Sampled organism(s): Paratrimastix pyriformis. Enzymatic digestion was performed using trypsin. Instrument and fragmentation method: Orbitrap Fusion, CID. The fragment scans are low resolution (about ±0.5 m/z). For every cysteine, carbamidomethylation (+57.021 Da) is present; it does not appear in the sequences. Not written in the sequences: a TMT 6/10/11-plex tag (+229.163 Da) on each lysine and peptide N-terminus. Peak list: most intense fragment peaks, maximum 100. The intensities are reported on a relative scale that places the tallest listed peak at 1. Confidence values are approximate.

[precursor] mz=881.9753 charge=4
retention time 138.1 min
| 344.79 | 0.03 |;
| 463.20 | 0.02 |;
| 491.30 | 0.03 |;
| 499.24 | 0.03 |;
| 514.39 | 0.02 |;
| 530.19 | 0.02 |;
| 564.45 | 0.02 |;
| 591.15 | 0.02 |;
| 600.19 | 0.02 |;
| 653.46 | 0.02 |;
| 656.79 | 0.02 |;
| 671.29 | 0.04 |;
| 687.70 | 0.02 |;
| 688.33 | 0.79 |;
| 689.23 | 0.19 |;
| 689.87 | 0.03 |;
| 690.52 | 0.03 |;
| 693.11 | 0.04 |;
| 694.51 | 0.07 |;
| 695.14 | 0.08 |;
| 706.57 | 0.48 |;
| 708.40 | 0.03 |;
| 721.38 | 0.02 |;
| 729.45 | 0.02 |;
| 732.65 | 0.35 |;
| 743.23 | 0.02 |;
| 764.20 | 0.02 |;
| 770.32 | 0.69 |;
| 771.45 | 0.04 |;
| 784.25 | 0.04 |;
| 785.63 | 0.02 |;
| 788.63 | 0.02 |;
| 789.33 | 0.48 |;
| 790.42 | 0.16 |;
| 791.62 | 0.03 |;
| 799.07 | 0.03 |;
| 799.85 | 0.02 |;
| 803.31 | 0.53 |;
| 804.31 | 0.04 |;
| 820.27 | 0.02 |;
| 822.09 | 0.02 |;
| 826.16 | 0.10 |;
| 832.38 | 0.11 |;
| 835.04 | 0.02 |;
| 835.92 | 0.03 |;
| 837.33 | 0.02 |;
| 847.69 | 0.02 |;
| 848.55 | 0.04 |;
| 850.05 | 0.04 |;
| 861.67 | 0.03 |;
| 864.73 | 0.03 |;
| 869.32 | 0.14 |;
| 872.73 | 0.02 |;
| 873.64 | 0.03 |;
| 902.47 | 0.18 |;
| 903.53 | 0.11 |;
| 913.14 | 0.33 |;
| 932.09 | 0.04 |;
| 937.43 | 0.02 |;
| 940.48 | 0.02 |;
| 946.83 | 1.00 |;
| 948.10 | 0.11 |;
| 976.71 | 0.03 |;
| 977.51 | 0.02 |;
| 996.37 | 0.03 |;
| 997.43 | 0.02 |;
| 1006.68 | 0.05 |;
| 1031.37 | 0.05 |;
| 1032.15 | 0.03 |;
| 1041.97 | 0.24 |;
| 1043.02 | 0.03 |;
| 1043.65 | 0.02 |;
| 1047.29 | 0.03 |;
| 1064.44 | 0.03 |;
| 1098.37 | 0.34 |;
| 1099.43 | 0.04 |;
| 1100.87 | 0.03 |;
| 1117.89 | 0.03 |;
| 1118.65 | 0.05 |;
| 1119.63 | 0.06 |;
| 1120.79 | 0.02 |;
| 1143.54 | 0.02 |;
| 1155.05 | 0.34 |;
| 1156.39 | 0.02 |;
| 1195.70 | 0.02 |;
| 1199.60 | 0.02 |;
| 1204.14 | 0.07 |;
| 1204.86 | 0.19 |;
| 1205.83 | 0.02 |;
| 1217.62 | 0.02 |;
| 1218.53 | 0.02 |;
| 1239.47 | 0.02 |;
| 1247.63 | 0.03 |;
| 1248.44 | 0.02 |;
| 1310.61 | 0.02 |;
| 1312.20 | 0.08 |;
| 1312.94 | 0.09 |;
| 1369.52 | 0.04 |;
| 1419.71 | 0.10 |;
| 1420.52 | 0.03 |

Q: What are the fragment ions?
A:
- y3, 463.20
- y5-NH3, 671.29
- y5, 688.33
- y5+i, 689.23
- b8^2, 706.57
- b4, 721.38
- y6, 789.33
- y6+i, 790.42
- y7, 902.47
- y7+i, 903.53
- y8, 1031.37
- b14^2, 1041.97
- b15^2, 1098.37
- y9, 1118.65
- b16^2, 1155.05
- y10-H2O, 1199.60
- b17^2, 1204.14
- y10, 1217.62
- y10+i, 1218.53
- b21^2, 1419.71

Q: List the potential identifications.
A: YTNIYIGKPSVEEELIVSEITPQQCR (high, 99%)

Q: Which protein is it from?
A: DNA-directed RNA polymerase subunit beta (PAPYR_2188, A0ABQ8USS4), residues 86 to 111.

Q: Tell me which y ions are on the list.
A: y3, y5, y6, y7, y8, y9 and y10.

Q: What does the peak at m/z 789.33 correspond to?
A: mz=789.33; ion=y6; description=the last 6 residues (TPQQCR), charge 1+

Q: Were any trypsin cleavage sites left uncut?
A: No missed sites.